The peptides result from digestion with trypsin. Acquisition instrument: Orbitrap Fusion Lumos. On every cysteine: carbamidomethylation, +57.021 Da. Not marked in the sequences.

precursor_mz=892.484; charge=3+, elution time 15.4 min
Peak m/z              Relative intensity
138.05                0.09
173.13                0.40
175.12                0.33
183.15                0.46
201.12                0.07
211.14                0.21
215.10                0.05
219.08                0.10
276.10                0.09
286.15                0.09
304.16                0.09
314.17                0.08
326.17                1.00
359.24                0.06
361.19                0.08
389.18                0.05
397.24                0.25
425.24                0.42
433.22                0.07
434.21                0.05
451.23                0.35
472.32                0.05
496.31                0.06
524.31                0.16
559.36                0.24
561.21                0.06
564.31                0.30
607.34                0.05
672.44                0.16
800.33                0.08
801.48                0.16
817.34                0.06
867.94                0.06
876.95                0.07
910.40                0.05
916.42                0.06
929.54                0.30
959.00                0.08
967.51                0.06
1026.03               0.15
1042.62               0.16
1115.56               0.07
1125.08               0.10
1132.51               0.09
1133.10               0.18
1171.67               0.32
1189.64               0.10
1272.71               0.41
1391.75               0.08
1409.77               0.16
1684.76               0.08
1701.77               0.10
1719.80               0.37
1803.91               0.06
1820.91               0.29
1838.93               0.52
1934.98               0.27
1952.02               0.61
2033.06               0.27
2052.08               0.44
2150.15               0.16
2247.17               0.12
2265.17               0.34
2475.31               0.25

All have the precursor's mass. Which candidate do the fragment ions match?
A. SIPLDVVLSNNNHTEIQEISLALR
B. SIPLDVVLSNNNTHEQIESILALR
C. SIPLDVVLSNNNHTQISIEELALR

Candidate A. Matched b and y ion counts: 20 for A, 17 for B and 15 for C.

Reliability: 99%
What each peak is: y1 175.12 | y3 359.24 | y4 472.32 | y5 559.36 | y6 672.44 | y7 801.48 | y8 929.54 | y9 1042.62 | y10 1171.67 | y11 1272.71 | y12 1409.77 | y16 1838.93 | y17 1952.02 | y18++ 1026.03 | y19 2150.15 | y20 2265.17 | y20++ 1133.10 | y21++ 1189.64 | y22 2475.31 | b2 201.12 | y12-H2O 1391.75 | y15-NH3++ 867.94 | y16-H2O 1820.91 | y17-NH3 1934.98 | y17-H2O++ 967.51 | y18-H2O 2033.06 | y20-H2O 2247.17 | b6-H2O 607.34 | a2 173.13 | int. IP-CO 183.15 | int. IP 211.14 | int. DV 215.10 | int. DVV 314.17 | int. PLD 326.17 | int. PLDV 425.24 | int. PLDVV 524.31